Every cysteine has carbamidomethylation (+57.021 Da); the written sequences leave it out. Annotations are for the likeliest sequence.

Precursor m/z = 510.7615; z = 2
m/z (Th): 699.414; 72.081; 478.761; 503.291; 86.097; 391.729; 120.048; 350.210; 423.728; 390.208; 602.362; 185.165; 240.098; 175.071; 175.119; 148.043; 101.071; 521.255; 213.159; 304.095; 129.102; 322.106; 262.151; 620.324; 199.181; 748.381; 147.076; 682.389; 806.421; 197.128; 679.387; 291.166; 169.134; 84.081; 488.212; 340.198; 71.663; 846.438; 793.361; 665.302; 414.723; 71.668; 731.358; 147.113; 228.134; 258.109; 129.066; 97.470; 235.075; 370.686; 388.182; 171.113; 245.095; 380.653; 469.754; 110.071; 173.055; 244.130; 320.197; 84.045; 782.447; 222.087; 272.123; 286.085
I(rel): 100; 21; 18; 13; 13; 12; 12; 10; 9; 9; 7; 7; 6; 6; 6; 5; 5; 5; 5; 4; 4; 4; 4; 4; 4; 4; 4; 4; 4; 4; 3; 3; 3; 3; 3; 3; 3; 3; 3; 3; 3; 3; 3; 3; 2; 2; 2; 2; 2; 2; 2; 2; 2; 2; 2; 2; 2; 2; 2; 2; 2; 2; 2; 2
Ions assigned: y1 +R 175.119; y2 +S 262.151; y3 +Q 390.208; y4 +I 503.291; y5 +V 602.362; y6 +P 699.414; y6(2+) 350.210; y7 +M(+15.99) 846.438; y7(2+) 423.728; b2 +SS 175.071; b3 +M(+15.99) 322.106; y6-NH3 682.389; y7-CH4SO 782.447; y7-CH4SO(2+) 391.729; y7-H2O(2+) 414.723; b3-CH4SO 258.109; b3-H2O 304.095; a2 147.076; parent-CH4SO(2+) 478.761; internal PV-CO 169.134; internal VI-CO 185.165; internal PV 197.128; internal VI 213.159; internal SM(+15.99) 235.075; internal M(+15.99)P 245.095; imm. V 72.081; imm. Q-NH3 84.045; imm. L/I 86.097; imm. Q 101.071
Likeliest peptide: SSM(+15.99)PVIQSR (prob. 99%)
Modified residues: oxidation on M3
Calculated mass: 1019.5070 Da
Mass error: +1.4 ppm
Share of listed intensity explained: 72%
Bonds covered: 7 of 8
Protein: Protein MMS22-like (MMS22L, Q6ZRQ5)
Observed mass: 1019.508 Da

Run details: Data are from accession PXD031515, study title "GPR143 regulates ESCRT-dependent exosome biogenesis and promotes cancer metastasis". Sample origin: Homo sapiens. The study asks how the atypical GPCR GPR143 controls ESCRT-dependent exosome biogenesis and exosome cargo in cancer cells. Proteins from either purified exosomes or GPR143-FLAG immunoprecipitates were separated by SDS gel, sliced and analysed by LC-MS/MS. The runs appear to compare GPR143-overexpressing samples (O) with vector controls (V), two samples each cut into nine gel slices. The mass spectrometer used for acquisition was Q Exactive.